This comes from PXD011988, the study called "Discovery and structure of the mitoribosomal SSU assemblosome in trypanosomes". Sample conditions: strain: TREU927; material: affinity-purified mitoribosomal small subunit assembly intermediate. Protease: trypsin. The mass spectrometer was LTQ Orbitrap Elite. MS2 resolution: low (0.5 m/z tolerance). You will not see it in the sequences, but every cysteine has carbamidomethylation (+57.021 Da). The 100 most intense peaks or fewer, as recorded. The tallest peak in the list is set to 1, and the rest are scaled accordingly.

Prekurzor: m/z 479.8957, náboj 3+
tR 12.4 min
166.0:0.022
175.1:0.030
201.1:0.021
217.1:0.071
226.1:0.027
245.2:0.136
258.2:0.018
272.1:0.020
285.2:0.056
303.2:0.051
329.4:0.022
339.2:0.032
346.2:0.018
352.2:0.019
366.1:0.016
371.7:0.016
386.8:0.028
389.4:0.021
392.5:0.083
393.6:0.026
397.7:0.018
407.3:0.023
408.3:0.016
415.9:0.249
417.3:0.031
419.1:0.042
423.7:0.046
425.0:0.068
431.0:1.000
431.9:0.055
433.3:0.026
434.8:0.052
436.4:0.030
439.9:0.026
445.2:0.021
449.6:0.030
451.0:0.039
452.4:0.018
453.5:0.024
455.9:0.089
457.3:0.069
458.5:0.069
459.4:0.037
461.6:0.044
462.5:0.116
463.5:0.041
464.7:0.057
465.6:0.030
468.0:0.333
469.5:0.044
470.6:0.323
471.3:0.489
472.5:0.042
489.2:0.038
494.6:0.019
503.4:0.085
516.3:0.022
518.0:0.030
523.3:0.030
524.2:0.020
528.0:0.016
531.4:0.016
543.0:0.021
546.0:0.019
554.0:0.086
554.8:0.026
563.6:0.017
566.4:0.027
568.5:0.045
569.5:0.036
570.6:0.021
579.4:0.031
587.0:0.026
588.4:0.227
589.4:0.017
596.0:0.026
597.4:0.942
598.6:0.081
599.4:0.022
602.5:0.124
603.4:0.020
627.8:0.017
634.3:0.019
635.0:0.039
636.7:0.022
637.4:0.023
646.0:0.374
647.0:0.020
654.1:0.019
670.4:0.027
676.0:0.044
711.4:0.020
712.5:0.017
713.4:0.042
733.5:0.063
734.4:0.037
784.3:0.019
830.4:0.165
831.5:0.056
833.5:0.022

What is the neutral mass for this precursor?
1436.665 Da [(m/z − 1.00728) × 3].

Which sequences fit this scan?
{"FPSTATYTHEQR": "high, 99%"}

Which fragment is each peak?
{"431.0": "y11+++", "597.4": "y10++", "646.0": "y11++", "468.0": "y7++", "588.4": "y10-H2O++", "245.2": "b2+", "554.0": "y9++", "503.4": "y8++", "175.1": "y1+", "670.4": "y5+", "433.3": "b4+", "833.5": "y6+"}

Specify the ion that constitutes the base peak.
The peak at m/z 431.0 belongs to y11+++, i.e. the last 11 residues (PSTATYTHEQR), charge 3+.

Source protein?
Uncharacterized protein (Tb08.28L1.320, Q57YY3), residues 222 to 233.